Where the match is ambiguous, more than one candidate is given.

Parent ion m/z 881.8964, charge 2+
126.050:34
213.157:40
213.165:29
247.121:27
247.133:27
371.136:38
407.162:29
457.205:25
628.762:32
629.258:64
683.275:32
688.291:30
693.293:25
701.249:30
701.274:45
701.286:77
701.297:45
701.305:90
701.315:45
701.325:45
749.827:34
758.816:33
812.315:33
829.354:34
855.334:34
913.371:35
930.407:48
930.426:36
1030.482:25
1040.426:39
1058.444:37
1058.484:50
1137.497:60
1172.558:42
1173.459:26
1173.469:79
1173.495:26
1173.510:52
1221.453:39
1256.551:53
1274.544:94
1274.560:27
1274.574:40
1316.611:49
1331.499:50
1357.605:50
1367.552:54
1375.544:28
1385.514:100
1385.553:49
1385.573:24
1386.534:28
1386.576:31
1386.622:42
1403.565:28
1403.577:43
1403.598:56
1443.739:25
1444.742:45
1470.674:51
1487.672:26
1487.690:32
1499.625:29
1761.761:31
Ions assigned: 247.133 -> y2; 457.205 -> b4; 628.762 -> b11-H2O(2+); 629.258 -> b11-NH3(2+); 683.275 -> b6-H2O; 693.293 -> b12-H2O(2+); 701.286 -> b6; 749.827 -> b13-H2O(2+); 758.816 -> b13(2+); 812.315 -> b7-NH3; 829.354 -> b7; 913.371 -> b8-NH3; 930.407 -> b8; 1040.426 -> b9-H2O; 1058.444 -> b9; 1173.469 -> b10; 1256.551 -> b11-H2O; 1274.544 -> b11; 1385.553 -> b12-H2O; 1386.534 -> b12-NH3; 1386.576 -> b12-H2O isotope; 1403.565 -> b12; 1499.625 -> b13-NH3
Candidate: QRDGEDQTQDTELVE
Match probability: 0.99
Modified residues: none
Molecular formula: C69H111N21O33
Monoisotopic mass: 1761.7653 Da
Precursor error: +7.3 ppm
Explained intensity: 36%
Bond coverage: 9 of 14
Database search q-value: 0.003
Order not shown by the fragments: Q1-G4, E5-D6, V14-E15

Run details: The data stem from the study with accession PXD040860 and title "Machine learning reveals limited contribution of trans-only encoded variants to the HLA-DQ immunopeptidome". This one is from Homo sapiens. Experimental condition: run type: fraction series; strain: IHW09093; material: HLA-homozygous B lymphoblastoid cells; medium: RPMI with 15% fetal bovine serum and sodium pyruvate; extract: HLA-DQ-bound peptides (SPVL3 antibody affinity eluate); fraction: RP-HPLC fraction 17. Enzyme field: none; sample not digested. Instrument: TripleTOF 5600.